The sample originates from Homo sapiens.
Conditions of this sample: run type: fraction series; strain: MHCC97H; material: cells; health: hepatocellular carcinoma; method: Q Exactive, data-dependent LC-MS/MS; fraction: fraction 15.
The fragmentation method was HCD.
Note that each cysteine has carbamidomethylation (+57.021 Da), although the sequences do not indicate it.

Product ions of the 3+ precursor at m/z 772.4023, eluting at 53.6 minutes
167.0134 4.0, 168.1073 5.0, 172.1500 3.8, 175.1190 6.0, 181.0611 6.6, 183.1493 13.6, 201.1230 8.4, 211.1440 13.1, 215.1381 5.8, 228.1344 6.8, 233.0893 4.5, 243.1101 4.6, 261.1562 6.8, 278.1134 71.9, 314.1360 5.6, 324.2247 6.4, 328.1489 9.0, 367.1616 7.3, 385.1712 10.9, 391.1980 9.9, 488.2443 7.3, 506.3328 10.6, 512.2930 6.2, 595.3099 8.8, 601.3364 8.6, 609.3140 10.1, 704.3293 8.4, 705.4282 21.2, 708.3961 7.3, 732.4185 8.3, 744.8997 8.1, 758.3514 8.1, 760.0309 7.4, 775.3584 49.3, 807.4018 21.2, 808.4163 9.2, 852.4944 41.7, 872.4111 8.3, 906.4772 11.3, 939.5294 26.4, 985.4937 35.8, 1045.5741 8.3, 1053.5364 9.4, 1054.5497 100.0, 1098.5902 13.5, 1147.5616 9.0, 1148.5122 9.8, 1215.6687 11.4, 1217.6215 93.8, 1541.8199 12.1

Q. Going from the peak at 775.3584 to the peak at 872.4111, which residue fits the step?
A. A residue mass of 97.0528, that of proline (P), matches the observed gap of 97.0527.

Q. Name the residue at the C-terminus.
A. Lysine (K).

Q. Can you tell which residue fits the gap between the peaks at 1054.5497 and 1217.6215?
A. gap=163.0718; residue=tyrosine (Y); residue mass=163.0633

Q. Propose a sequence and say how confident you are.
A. YNLPESAPLIYN(+0.98)SFAQFLVK
Chance of being right: 99%

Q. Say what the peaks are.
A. 506.3328 = y_4+; 705.4282 = y_6+; 852.4944 = y_7+; 939.5294 = y_8+; 1054.5497 = y_9+; 1217.6215 = y_10+; 609.3140 = y_10++; 278.1134 = b_2+; 391.1980 = b_3+; 488.2443 = b_4+; 704.3293 = b_6+; 775.3584 = b_7+; 872.4111 = b_8+; 985.4937 = b_9+; 1098.5902 = b_10+; 183.1493 = int. LP-CO; 211.1440 = int. LP; 228.1344 = int. NL; 314.1360 = int. PES; 385.1712 = int. PESA; 595.3099 = int. PESAPL

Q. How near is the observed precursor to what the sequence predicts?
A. The m/z calculates to 772.4035, so the error is -1.5 ppm.

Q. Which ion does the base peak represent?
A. m/z 1054.5497: y_9+, the last 9 residues (NSFAQFLVK), charge 1+.

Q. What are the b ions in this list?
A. b2, b3, b4, b6, b7, b8, b9 and b10.